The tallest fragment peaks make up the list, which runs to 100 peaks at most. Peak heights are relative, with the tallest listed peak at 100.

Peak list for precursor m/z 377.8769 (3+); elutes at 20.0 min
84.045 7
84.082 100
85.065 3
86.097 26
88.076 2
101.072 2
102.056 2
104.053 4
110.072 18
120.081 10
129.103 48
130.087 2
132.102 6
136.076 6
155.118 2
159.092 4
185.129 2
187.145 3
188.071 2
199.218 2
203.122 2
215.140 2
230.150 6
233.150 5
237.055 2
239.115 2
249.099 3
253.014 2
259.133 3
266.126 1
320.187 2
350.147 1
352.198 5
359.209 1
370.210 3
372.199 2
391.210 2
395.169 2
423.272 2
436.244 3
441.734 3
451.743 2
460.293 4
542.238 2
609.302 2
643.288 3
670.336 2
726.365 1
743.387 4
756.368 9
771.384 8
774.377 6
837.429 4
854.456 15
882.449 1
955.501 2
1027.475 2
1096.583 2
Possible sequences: {"KTKFEQHTI": "99%"}
Chemical formula: C51H82N14O15 | Mass error: +0.4 ppm | Measured neutral mass: 1130.609 Da | Stretches of unproven order: K1-T2, F4-Q6
Labelled peaks:
- 84.045: immonium E-H2O
- 84.082: immonium K-NH3
- 86.097: immonium L/I
- 101.072: immonium Q
- 102.056: immonium E
- 110.072: immonium H
- 120.081: immonium F
- 132.102: y1
- 215.140: y2-H2O
- 230.150: b2
- 233.150: y2
- 352.198: y3-H2O
- 370.210: y3
- 372.199: precursor-NH3³⁺
- 395.169: int. EQH
- 451.743: y7²⁺
- 542.238: int. FEQH
- 609.302: y5-H2O
- 756.368: y6-H2O
- 774.377: y6
- 882.449: b7-NH3

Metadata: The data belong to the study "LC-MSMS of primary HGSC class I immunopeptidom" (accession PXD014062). Biological source: Homo sapiens. Sample details: material: ovarian tumor tissue; clinical group: high-grade serous ovarian carcinoma; extract: MHC class I immunoprecipitated peptides (W6/32). Protease: none. Mass spectrometer used: Q Exactive HF.